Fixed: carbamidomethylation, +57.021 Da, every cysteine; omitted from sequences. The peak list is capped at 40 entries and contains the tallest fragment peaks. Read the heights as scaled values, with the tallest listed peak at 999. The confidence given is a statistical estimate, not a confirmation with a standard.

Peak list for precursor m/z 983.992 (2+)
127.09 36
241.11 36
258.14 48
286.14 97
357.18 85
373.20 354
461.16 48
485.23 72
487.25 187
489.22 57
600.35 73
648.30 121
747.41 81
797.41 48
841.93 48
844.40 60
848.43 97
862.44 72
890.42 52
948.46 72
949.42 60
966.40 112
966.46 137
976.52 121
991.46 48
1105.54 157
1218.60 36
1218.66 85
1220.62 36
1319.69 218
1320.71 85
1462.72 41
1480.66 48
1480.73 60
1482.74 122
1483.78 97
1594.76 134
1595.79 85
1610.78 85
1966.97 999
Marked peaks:
258.14 a3
286.14 b3
373.20 y3
485.23 b5
487.25 y4
648.30 b6
747.41 y6
797.41 y13-NH3++
844.40 b8-H2O
862.44 b8
976.52 y8
991.46 b9
1105.54 y9
1218.66 y10
1319.69 y11
1462.72 b13-H2O
1480.73 b13
1482.74 y12
1594.76 b14
1610.78 y13
1966.97 prec
Shortlist: {"DAVAQYTLEQTFLNPEK": "99%"}
Modifications: none
Elemental formula: C88H135N21O30
Calculated monoisotopic mass: 1965.9684 Da
Explained intensity: 71%
Cleavages seen: 10 of 16
Neutral mass: 1965.969 Da
Order not shown by the fragments: D1-V3, Q10-T11, F12-L13, P15-K17

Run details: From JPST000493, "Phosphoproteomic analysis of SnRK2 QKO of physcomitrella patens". The sample: organism: Physcomitrella patens. The proteins had been digested by trypsin. The instrument was TripleTOF 5600.